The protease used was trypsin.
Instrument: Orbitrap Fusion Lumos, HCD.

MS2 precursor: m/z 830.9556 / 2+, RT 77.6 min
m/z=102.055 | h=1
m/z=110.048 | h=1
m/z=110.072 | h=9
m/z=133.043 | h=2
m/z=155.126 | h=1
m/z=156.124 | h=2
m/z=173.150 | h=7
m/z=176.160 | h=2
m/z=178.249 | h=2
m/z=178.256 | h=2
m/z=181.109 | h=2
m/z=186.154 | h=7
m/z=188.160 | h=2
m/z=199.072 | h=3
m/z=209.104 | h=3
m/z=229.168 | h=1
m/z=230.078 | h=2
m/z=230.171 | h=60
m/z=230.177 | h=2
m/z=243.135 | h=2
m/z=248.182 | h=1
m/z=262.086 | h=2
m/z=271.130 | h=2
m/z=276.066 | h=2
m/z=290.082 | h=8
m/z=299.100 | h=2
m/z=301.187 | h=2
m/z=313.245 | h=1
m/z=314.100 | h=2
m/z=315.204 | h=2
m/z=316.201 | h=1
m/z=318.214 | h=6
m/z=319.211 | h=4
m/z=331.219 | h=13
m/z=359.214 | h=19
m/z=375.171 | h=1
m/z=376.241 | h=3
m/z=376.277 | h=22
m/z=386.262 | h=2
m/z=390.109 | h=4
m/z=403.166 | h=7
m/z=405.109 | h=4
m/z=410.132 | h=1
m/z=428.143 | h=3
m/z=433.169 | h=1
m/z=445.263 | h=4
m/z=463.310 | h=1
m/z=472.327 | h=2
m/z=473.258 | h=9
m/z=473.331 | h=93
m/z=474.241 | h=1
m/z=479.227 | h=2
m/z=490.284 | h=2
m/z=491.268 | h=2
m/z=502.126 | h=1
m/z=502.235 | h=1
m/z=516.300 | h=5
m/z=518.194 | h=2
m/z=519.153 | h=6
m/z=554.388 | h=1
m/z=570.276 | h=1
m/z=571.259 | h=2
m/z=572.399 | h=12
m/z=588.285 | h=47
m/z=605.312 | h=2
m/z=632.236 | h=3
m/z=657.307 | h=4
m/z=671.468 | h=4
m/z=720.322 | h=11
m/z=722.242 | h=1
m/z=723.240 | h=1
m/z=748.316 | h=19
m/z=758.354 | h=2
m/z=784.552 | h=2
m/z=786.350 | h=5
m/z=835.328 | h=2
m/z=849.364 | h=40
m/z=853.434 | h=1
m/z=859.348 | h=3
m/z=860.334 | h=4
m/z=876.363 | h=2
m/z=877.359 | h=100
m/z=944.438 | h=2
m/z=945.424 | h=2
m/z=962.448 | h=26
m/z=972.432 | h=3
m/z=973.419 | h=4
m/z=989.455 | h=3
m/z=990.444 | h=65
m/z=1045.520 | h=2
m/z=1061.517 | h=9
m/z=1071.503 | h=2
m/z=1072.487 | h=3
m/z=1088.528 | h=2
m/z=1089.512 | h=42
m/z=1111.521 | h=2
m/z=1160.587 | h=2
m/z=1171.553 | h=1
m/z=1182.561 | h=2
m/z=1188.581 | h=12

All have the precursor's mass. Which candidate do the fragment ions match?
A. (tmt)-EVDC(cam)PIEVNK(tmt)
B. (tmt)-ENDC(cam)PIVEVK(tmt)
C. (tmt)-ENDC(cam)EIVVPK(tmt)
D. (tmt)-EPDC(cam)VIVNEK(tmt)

Candidate C, (tmt)-ENDC(cam)EIVVPK(tmt). Ion types: b and y; matched: 2 for A, 5 for B, 13 for C and 2 for D.

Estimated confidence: 99%
Peak labels:
  877.359 b5
  473.331 y2
  990.444 b6
  230.171 whole tag
  588.285 b3
  1089.512 b7
  849.364 a5
  962.448 a6
  376.277 y1
  748.316 b4
  359.214 b1
  331.219 a1
  1188.581 b8
  572.399 y3
  720.322 a4
  1061.517 a7
  473.258 b2
  290.082 int. C(cam)E
  403.166 int. C(cam)EI
  519.153 int. NDC(cam)E
  405.109 int. DC(cam)E
  860.334 b5-NH3
  671.468 y4
  445.263 a2
  390.109 int. NDC(cam)
  973.419 b6-NH3
  972.432 b6-H2O
  859.348 b5-H2O
  1072.487 b7-NH3
  571.259 b3-NH3
  230.078 int. ND
  1160.587 a8
  1071.503 b7-H2O
  243.135 int. EI
  784.552 y5
  133.043 imm(C(cam))
  276.066 int. DC(cam)
  518.194 int. DC(cam)EI
  262.086 int. C(cam)E-CO
  502.235 int. C(cam)EIV
  554.388 y3-H2O
  1171.553 b8-NH3
  570.276 b3-H2O
  102.055 imm(E)